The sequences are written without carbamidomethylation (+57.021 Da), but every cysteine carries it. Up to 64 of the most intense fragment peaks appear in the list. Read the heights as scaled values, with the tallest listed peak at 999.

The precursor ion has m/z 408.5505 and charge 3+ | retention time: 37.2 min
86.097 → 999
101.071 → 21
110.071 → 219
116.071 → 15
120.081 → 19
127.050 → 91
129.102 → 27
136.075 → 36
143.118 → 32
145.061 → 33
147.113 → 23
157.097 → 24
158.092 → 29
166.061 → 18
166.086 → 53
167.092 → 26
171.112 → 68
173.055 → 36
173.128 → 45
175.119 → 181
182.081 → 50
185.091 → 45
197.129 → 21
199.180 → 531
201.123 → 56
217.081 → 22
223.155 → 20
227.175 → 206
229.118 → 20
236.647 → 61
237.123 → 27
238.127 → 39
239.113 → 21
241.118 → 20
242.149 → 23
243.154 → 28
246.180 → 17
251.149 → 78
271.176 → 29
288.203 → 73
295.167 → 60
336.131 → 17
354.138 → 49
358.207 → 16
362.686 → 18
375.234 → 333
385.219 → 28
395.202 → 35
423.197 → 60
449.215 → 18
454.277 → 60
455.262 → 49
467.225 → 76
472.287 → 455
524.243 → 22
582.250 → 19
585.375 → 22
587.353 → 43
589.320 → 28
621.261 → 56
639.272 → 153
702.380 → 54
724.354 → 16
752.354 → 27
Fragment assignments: Imm-L/I (86.10) | Imm-H (110.07) | a2 (145.06) | int. PS-CO (157.10) | y1-NH3 (158.09) | b2 (173.06) | int. SI-CO (173.13) | y1 (175.12) | int. PS (185.09) | int. SI (201.12) | int. TD (217.08) | int. LH-CO (223.16) | int. DL (229.12) | y4^2 (236.65) | int. HT (239.11) | int. LH (251.15) | y2-NH3 (271.18) | y2 (288.20) | int. HTD-H2O (336.13) | int. HTD (354.14) | y3-NH3 (358.21) | y3 (375.23) | a4 (395.20) | b4 (423.20) | y4-H2O (454.28) | y4-NH3 (455.26) | int. DLHT (467.23) | y4 (472.29) | b5 (524.24) | y5 (585.38) | b6-H2O (621.26) | b6 (639.27) | b7 (752.35)
ID: GDLHTDLPSIR
Probability correct: 99%
Alternative assignments: -
Modified residues: none; Precursor error: -0.8 ppm; Matched intensity: 67%; Cleavages seen: 8 of 10; Taxon: Escherichia coli

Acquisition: The sample material stems from Escherichia coli. Recorded for this sample: run type: fraction series; material: cells; pool: peptides of all growth temperatures (37°C and 42°C); extract: high pH reversed-phase peptide fraction. Protein digestion was performed with trypsin. MS instrument: Q Exactive.